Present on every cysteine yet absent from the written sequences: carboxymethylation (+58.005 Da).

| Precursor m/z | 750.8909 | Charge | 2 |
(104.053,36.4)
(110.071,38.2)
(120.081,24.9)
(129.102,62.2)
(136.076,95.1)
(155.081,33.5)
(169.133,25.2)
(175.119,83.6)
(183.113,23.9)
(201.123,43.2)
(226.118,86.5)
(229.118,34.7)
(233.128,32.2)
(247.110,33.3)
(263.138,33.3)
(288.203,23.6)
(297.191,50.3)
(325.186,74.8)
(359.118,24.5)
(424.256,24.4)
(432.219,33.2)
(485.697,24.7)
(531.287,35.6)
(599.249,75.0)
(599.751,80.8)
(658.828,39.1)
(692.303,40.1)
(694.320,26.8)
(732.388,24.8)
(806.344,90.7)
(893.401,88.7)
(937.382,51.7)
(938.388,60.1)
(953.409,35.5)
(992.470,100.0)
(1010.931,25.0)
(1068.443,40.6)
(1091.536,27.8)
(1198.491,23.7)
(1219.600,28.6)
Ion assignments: y1+ +R (175.119) | y2+ +I (288.203) | y6+ (732.388) | y7+ +C (893.401) | y8+ +V (992.470) | y9+ +V (1091.536) | y11+ +GA (1219.600) | y12++ +P (658.828) | internal APG (226.118) | internal PGAV (325.186) | internal PGAVV (424.256)
Possible peptides:
#1 IAPGAVVCVESEIR, probability 99%
Modified residues: only the fixed ones
Precursor neutral mass: 1499.767 Da
Order not fixed by the main ion series: I1-A2, G4-A5, V9-E12
Further peaks fit a co-eluting peptide: IDDGHRLCNDLMNCVQER [z=3] - b2+ (229.118) | y3+ (432.219) | y4+ (531.287) | y5+ (692.303) | y6+ (806.344) | y7+ (937.382)

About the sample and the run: The study's record names Callithrix jacchus and Mus musculus. The proteins had been digested by trypsin. MS/MS on Q Exactive HF-X, fragmentation by HCD.